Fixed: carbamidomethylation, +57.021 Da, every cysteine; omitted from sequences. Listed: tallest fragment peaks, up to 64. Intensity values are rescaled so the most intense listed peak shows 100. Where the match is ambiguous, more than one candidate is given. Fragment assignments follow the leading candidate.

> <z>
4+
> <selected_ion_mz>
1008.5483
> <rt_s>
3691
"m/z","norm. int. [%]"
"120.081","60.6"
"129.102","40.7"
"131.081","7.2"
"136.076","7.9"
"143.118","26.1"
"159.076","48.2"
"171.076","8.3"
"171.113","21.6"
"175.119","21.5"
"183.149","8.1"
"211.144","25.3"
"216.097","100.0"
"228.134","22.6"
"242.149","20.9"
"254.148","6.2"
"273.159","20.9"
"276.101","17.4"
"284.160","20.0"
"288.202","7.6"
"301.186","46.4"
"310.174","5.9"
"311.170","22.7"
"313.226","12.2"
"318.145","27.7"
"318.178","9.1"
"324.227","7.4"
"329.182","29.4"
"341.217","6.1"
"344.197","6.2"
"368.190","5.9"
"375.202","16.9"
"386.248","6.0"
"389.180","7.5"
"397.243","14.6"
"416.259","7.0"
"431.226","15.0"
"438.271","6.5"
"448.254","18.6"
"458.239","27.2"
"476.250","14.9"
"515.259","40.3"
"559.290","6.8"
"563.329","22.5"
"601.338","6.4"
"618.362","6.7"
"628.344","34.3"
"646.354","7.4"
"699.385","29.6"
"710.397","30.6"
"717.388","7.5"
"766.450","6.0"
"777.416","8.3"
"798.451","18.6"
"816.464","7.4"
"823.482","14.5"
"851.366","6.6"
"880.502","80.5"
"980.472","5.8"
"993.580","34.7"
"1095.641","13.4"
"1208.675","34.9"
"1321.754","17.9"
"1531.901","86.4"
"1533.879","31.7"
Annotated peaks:
ion	m/z
y1+ +R	175.119
y2+ +I	288.202
y3+ +Q	416.259
y4+ +F	563.329
y5+ +F	710.397
y6+ +L	823.482
y7+ +G	880.502
y8+ +L	993.580
y10+ +NT	1208.675
y11+ +L	1321.754
y13+ +PL	1531.901
y13++	766.450
b2+ +TG	159.076
b3+ +G	216.097
b4+ +L	329.182
b5+ +F	476.250
b7+ +GL	646.354
b8+ +A	717.388
b9+ +V	816.464
b4-H2O+	311.170
b5-H2O+	458.239
b6-H2O+	515.259
b7-H2O+	628.344
b8-H2O+	699.385
b9-H2O+	798.451
a2+	131.081
a4+	301.186
a5+	448.254
a7+	618.362
int. GL-CO	143.118
int. GL	171.113
int. PL-CO	183.149
int. PL	211.144
int. LN	228.134
int. QL	242.149
int. M[+15.9949]Q	276.101
int. GLM[+15.9949]	318.145
int. GLF	318.178
int. PLL	324.227
int. LLN	341.217
int. GGLF	375.202
int. PLLN	438.271
imm. F	120.081
imm. Y	136.076
Top hit: TGGLFGLAVGLM[+15.9949]QLFSDYKEDLKPLLNTLGLFFQIR
Confidence: firm
Modified residues: oxidation on M12
Molecular formula: C189H296N44O51S
Calculated mass: 4030.1642 Da
Precursor error: -0.0 ppm
Matched intensity: 82%
Bond coverage: 18 of 35
Protein match: Geranylgeranyl pyrophosphate synthase (GGPS1, O95749)
Position in protein: 152-187
Measured neutral mass: 4030.164 Da
Residues whose order the peaks leave open: T1-G2, G6-L7, G10-K23, P24-L25, N27-T28

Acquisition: Organism of origin: Homo sapiens. Peptides were generated by digestion with trypsin. Precursor fragmentation: HCD.